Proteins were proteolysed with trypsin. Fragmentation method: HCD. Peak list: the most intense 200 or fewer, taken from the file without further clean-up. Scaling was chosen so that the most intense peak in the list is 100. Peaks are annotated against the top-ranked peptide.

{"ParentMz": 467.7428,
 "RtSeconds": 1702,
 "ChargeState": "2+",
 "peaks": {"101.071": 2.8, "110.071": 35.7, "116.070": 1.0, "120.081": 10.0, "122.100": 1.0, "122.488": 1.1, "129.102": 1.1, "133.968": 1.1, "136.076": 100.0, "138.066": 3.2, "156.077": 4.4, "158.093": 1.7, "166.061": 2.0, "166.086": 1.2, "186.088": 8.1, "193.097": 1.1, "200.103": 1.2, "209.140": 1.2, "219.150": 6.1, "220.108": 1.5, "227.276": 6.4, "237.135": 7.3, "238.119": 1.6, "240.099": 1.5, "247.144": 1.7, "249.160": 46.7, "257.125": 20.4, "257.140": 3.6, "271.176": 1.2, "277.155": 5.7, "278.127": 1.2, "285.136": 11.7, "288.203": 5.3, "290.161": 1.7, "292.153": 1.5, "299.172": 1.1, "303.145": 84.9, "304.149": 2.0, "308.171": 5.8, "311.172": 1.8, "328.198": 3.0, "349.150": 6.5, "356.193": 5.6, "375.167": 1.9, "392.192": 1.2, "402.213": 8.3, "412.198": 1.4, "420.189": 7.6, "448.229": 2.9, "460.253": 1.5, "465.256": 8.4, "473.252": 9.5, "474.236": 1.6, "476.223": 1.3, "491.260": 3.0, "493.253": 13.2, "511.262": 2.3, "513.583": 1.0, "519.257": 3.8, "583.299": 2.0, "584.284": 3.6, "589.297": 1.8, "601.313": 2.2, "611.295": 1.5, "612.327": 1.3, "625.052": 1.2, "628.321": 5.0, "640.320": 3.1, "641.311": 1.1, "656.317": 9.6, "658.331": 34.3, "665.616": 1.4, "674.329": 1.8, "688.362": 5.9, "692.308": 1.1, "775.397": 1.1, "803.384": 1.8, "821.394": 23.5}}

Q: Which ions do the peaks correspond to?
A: 101.071: Imm-Q, 110.071: Imm-H, 120.081: Imm-F, 136.076: Imm-Y, 158.093: int(GQ-CO), 166.086: y1, 186.088: int(GQ), 200.103: int(QA), 209.140: int(VH-CO), 237.135: int(VH), 249.160: a2, 257.125: int(GQA), 277.155: b2, 285.136: y2-H2O, 299.172: int(QAV), 303.145: y2, 304.149: y2 isotope, 308.171: int(AVH), 349.150: int(YGQ), 356.193: int(GQAV), 402.213: y3, 420.189: int(YGQA), 473.252: y4, 584.284: y5-NH3, 601.313: y5, 641.311: y6-NH3, 658.331: y6, 821.394: y7

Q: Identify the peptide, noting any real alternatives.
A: IYGQAVHF
P(correct): 99%

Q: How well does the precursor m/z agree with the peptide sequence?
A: Theoretical m/z = 467.7427, thus error = +0.2 ppm.

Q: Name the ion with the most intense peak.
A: m/z 136.076 is identified as Imm-Y, representing the immonium ion of tyrosine.

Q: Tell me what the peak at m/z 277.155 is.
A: The annotation at m/z 277.155 is b2, which stands for the first 2 residues (IY), charge 1+.

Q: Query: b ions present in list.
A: b2.